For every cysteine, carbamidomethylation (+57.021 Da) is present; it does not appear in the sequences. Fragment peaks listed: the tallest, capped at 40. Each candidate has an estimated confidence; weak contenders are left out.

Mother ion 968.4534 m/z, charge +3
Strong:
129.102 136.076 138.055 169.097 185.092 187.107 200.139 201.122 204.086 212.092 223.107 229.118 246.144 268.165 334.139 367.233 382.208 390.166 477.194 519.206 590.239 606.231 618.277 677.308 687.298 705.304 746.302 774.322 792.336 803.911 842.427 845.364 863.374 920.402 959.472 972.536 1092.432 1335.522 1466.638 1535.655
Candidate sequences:
#1 SPYEEVSAGN[Deamidated]GSSSLSYTNPAVVTTSANL (confidence 85%)
Theoretical neutral mass: 2902.3356 Da | Precursor error: +1.0 ppm | Backbone bonds with an ion: 11 of 28 | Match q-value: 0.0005 | Protein match: Mucin-1 (Muc1, Q02496) | Organism: Mus musculus
Annotation:
- 136.076: Y immonium
- 169.097: internal PA
- 185.092: b2
- 187.107: internal VS
- 201.122: internal SL
- 229.118: y2-17
- 246.144: y2
- 268.165: internal PAV
- 367.233: internal PAVV
- 382.208: internal NPAV
- 390.166: internal PYE
- 477.194: b4
- 519.206: internal PYEE
- 606.231: b5
- 618.277: internal PYEEV
- 677.308: a6
- 687.298: b6-18
- 705.304: b6
- 774.322: b7-18
- 792.336: b7
- 845.364: b8-18
- 863.374: b8
- 920.402: b9
- 972.536: y10
- 1092.432: b11
- 1335.522: b14-18
- 1466.638: b15
- 1535.655: b16-18

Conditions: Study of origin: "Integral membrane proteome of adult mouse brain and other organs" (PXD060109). This one is from Mus musculus. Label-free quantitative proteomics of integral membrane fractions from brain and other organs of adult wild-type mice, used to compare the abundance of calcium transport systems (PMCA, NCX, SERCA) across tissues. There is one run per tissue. Sample details: genotype: wild type; material: lung; extract: integral membrane fraction (carbonate-extracted); time: adult. Enzyme used for proteolysis: trypsin.